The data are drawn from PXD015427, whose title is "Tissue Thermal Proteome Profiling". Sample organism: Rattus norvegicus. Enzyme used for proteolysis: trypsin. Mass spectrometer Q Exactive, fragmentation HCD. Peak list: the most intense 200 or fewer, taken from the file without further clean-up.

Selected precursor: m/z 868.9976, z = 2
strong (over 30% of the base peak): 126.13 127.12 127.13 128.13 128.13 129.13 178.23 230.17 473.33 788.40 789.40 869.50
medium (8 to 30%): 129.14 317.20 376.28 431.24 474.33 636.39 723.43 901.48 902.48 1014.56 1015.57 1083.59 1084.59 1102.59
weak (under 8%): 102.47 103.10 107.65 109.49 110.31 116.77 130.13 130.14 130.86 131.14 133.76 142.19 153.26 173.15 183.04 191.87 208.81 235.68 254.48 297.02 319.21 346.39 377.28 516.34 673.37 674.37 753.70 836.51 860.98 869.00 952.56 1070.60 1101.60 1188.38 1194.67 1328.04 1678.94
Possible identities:
1. (+229.16)-SNLEDILSYPK(+229.16) (prob. 99%)
Chemical formula: C73[13C]8H131N15[15N]2O24; Cleavages seen: 9 of 10; Protein: Plasma protease C1 inhibitor (Serping1, Q6P734); Organism: Rattus norvegicus
Explained peaks: reporter = 126.13, reporter = 127.12, reporter = 127.13, reporter = 128.13, reporter = 128.13, reporter = 129.13, reporter = 129.14, reporter = 130.13, reporter = 130.14, reporter = 131.14, tag ion = 230.17, b(1) = 317.20, y(1) = 376.28, y(1) M+1 = 377.28, b(2) = 431.24, y(2) = 473.33, y(2) M+1 = 474.33, a(3) = 516.34, y(3) = 636.39, b(4) = 673.37, b(4) M+1 = 674.37, y(4) = 723.43, b(5) = 788.40, b(5) M+1 = 789.40, y(5) = 836.51, p^2+ = 869.00, b(6) = 901.48, b(6) M+1 = 902.48, b(7) = 1014.56, b(7) M+1 = 1015.57, b(8)-H2O = 1083.59, b(8)-H2O M+1 = 1084.59, b(8) = 1101.60